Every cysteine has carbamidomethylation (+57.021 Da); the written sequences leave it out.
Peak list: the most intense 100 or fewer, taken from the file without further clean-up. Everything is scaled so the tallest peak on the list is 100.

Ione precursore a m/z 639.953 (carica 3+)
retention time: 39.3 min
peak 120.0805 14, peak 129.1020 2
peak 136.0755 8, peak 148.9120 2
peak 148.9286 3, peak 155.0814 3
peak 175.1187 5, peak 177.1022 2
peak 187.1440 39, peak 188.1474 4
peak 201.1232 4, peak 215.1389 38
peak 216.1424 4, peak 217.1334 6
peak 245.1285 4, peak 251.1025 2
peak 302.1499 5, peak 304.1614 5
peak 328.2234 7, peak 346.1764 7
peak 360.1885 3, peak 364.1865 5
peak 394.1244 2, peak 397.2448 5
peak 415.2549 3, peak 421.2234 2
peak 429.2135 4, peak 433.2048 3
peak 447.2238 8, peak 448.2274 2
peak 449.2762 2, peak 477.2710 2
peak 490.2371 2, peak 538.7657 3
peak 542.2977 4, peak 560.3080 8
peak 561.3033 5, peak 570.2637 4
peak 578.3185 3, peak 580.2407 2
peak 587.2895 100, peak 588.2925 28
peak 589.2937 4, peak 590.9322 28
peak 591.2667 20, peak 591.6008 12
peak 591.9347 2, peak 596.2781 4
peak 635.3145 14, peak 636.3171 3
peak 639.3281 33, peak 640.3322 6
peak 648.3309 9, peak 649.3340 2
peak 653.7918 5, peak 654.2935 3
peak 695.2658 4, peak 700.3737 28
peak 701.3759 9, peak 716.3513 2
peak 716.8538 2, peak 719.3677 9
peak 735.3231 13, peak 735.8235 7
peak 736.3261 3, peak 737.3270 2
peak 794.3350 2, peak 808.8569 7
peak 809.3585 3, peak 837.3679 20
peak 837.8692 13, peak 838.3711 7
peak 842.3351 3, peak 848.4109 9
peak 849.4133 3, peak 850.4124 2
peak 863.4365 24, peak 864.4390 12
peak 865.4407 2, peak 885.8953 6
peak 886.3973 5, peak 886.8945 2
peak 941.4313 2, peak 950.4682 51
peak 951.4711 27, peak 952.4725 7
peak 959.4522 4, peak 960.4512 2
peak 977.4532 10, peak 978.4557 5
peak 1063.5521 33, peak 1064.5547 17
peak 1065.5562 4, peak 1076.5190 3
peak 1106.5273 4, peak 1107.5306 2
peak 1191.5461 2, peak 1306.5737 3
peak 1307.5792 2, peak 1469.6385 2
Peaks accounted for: 120.08 Imm-F, 136.08 Imm-Y, 175.12 y1, 217.13 a2, 245.13 b2, 302.15 b3, 304.16 y2, 360.19 y6²⁺, 394.12 int(YDD), 433.20 y3, 538.77 y9²⁺, 561.30 y4, 580.24 int(PGFYD), 590.93 y15³⁺, 591.27 y15³⁺ 13C, 591.60 y15³⁺ 13C2, 591.93 y15³⁺ 13C3, 596.28 y10²⁺, 648.33 y5, 649.33 y5 13C, 653.79 y11²⁺, 654.29 y11²⁺ 13C, 695.27 int(PGFYDD), 719.37 y6, 735.32 y12²⁺, 735.82 y12²⁺ 13C, 736.33 y12²⁺ 13C2, 808.86 y13²⁺, 809.36 y13²⁺ 13C, 837.37 y14²⁺, 837.87 y14²⁺ 13C, 838.37 y14²⁺ 13C2, 842.34 b7, 848.41 y7, 849.41 y7 13C, 850.41 y7 13C2, 885.90 y15²⁺, 886.40 y15²⁺ 13C, 886.89 y15²⁺ 13C2, 977.45 y8, 978.46 y8 13C, 1076.52 y9, 1191.55 y10, 1306.57 y11, 1307.58 y11 13C, 1469.64 y12
Interpretation: FPGFYDDVEEASKEER, 99%
Modifications: none; Chemical formula: C85H120N20O31; Share of listed intensity explained: 33%
Apparently also in the isolation window: TLLSYIPSNNR (2+), giving 215.14 b2, 328.22 b3, 415.25 b4, 490.24 y4, 578.32 b5, 587.29 y5, 700.37 y6, 863.44 y7, 950.47 y8, 1063.55 y9

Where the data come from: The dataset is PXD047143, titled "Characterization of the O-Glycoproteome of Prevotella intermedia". The sample is from Prevotella intermedia ATCC 25611 = DSM 20706. Experimental condition: strain: ATCC 25611. The peptides result from digestion with trypsin. Instrument of acquisition: Orbitrap Fusion Lumos.